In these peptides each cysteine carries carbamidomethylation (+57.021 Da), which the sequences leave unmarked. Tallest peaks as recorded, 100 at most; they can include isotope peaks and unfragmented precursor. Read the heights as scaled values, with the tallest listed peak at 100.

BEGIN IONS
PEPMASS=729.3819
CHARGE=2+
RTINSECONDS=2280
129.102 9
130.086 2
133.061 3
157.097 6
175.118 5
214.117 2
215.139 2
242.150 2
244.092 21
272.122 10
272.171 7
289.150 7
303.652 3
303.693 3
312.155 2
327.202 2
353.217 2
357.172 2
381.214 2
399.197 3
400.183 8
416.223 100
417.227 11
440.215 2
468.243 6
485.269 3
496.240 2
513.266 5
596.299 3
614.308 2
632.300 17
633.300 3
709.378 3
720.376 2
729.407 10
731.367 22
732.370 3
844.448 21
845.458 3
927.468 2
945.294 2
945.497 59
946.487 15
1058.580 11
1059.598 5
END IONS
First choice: DVAQVTLVTDPGSR
P(correct): 90%
Modifications: none
Monoisotopic mass: 1456.7522 Da
Precursor mass error: -2.0 ppm
Cleavages seen: 6 of 13
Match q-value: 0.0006
Precursor neutral mass: 1456.749 Da
Explained peaks: [(175.12, "y1"), (416.22, "y4"), (632.30, "y6"), (731.37, "y7"), (844.45, "y8"), (945.50, "y9"), (513.27, "b5"), (614.31, "b6"), (399.20, "y4-NH3"), (496.24, "b5-NH3"), (596.30, "b6-H2O"), (485.27, "a5"), (720.38, "precursor-H2O²⁺"), (215.14, "internal TL"), (417.23, "y4 isotope"), (633.30, "y6 isotope"), (732.37, "y7 isotope"), (845.46, "y8 isotope")]

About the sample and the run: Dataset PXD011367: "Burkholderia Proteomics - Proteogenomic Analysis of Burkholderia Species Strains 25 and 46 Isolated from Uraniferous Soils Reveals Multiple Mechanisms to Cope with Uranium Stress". Material from Burkholderia sp. H5.7(2011) was analysed. The sample: strain: SRS-46; genome: SAMN08567954; material: cells; treatment: untreated (no uranium); dose: 0 µM uranium; time: 1 day; medium: 4 M medium with 0.04% yeast extract. The digesting enzyme was trypsin. Spectra from Q Exactive.